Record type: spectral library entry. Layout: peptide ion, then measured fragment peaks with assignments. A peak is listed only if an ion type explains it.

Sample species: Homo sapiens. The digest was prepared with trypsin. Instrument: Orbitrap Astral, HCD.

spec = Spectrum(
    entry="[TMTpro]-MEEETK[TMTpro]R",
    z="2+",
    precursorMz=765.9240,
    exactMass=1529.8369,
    ions={
    175.119: (54, "y1"),
    305.214: (67, "tag ion"),
    436.255: (35, "b1"),
    565.299: (54, "b2"),
    607.419: (16, "y2"),
    691.439: (16, "y3-NH3"),
    694.342: (33, "b3"),
    756.920: (49, "p-H2O^2"),
    757.417: (100, "p-NH3^2"),
    823.386: (15, "b4"),
    837.515: (47, "y4"),
    924.432: (23, "b5"),
    966.546: (29, "y5"),
    1095.598: (19, "y6")
}
)
Probability correct: 99%